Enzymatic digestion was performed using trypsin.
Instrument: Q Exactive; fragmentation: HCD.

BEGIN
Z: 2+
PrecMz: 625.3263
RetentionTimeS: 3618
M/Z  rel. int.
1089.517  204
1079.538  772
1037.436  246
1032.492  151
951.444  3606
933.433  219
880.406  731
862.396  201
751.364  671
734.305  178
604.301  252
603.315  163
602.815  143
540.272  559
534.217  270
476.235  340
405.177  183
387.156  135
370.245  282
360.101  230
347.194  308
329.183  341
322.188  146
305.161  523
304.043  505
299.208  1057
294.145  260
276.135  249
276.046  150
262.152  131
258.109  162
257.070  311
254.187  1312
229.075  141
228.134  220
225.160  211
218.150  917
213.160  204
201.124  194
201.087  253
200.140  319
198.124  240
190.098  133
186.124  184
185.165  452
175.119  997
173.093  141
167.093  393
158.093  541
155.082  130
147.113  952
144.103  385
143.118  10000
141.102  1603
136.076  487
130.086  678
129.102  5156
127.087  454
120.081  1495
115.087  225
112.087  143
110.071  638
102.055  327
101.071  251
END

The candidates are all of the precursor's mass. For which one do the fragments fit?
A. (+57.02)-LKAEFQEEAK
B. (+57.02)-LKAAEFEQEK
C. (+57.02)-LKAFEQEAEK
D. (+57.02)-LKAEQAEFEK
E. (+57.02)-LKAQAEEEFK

(A)

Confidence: 0.90
Peak identities: 101.07 is imm. Q, 102.06 is imm. E, 120.08 is imm. F, 129.10 is y1-18, 130.09 is y1-17, 143.12 is a1, 147.11 is y1, 173.09 is internal AE-28, 200.14 is y2-18, 201.09 is internal AE, 201.12 is y2-17, 218.15 is y2, 258.11 is internal QE, 276.14 is internal FQ, 299.21 is b2, 329.18 is y3-18, 347.19 is y3, 370.25 is b3, 405.18 is internal EFQ, 476.24 is y4, 534.22 is internal EFQE, 540.27 is y9^2+, 751.36 is y6, 862.40 is y7-18, 880.41 is y7, 933.43 is y8-18, 951.44 is y8, 1032.49 is b8, 1079.54 is y9